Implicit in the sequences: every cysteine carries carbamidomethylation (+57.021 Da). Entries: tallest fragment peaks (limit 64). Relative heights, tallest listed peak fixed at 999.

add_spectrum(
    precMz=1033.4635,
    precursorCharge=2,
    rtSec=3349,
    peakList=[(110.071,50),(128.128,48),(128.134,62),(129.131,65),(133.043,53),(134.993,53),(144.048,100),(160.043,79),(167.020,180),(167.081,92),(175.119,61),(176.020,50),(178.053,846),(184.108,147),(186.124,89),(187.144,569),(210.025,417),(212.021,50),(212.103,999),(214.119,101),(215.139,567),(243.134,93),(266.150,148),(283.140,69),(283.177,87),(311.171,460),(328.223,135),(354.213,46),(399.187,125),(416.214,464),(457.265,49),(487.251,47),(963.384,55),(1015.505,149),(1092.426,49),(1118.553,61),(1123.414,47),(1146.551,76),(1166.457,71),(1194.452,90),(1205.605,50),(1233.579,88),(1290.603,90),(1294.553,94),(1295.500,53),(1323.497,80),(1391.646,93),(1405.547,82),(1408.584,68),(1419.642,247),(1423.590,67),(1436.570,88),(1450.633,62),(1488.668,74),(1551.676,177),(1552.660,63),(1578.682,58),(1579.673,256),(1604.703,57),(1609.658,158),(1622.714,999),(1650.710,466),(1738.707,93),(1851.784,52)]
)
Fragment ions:
  1622.714 a15
  187.144 a2
  215.139 b2
  1650.710 b15
  416.214 y4
  311.171 int(PNV)
  1579.673 b14
  1419.642 b13
  1551.676 a14
  1609.658 y15
  1015.505 b9
  328.223 b3
  399.187 y4-NH3
  1294.553 y12
  1738.707 y16
  1391.646 a13
  1290.603 b12
  1233.579 b11
  1146.551 b10
  283.140 int(APN)
  1423.590 y13
  1118.553 a10
  133.043 imm C(cam)
  1851.784 y17
  457.265 b4
  487.251 y5
Best candidate: TLLEGEESRMSGECAPNVS
P(correct): 99%
Matched intensity: 54%
Bond coverage: 12 of 18
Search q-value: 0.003
From protein: Keratin, type II cytoskeletal 1 (KRT1, P04264)
Residues: 484-502
Protein's organism: Homo sapiens
Neutral mass: 2064.912 Da
Specificity: one end was not made by the enzyme

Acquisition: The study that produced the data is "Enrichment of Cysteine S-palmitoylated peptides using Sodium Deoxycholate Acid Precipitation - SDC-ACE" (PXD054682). The study's record names Acyrthosiphon pisum and Mus musculus. Sample details: material: tissue membrane protein fraction (pooled TMT mix of six tissues); tmt channels: kidney, heart, brain, liver, brown adipose tissue, white adipose tissue (2 replicates each), tissue mixture; extract: SDC-ACE enriched de-palmitoylated peptides; method: TMTpro labelling, high pH RP fractionation, Orbitrap Exploris 480, HCD; fraction: high pH fraction 01. The peptides come from proteins digested with trypsin. These are HCD spectra.